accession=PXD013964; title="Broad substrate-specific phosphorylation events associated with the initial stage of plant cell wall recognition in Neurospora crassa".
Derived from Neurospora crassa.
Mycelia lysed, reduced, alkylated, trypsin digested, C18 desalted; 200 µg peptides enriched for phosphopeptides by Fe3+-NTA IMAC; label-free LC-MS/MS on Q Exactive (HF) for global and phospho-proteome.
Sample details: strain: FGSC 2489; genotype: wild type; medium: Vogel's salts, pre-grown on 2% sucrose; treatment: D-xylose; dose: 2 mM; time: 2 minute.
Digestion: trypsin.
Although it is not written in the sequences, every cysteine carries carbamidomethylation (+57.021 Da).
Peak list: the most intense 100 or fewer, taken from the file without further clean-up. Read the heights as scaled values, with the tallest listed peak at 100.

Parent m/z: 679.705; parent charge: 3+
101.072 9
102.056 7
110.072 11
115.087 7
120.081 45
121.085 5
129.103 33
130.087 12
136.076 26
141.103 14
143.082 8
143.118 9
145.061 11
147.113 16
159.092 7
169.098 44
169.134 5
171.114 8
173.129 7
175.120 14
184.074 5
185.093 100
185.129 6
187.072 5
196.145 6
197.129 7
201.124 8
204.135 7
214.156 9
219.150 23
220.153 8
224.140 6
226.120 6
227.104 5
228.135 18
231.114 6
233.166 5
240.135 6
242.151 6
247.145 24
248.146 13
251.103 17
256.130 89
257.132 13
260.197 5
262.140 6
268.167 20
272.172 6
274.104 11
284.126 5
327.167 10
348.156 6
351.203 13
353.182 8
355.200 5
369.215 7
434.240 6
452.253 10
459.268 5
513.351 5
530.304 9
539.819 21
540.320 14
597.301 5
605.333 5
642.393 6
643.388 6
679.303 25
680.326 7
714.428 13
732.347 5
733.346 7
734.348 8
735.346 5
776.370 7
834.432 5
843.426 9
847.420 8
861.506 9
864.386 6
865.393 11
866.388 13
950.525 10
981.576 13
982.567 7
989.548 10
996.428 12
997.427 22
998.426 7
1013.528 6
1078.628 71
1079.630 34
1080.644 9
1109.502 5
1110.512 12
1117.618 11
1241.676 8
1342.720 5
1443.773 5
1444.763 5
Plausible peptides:
* [Acetyl]-AAAAPAVTTYPPLEERPLK 0.99
Elemental formula: C93H149N23O28; Calculated mass: 2036.0942 Da; Bonds covered: 11 of 18; Source protein: Phosphomannomutase (sec53, Q7SCR9); Residues: 2-20; Measured neutral mass: 2036.093 Da; Order not fixed by the main ion series: A1-A2, P5-V7, P12-E14, R16-P17
Peak labels: 185.093 -> b2, 256.130 -> b3, 1078.628 -> y9, 1079.630 -> y9 M+1, 129.103 -> y1-18, 136.076 -> imm(Y), 539.819 -> y9^2, 268.167 -> internal-PAV, 228.135 -> a3, 147.113 -> y1, 540.320 -> y9^2 M+1, 257.132 -> b3 M+1, 981.576 -> y8, 130.087 -> y1-17, 327.167 -> b4, 1241.676 -> y10, 102.056 -> imm(E), 369.215 -> internal-PAVT, 642.393 -> y5, 240.135 -> internal-AAP, 1443.773 -> y12, 513.351 -> y4, 260.197 -> y2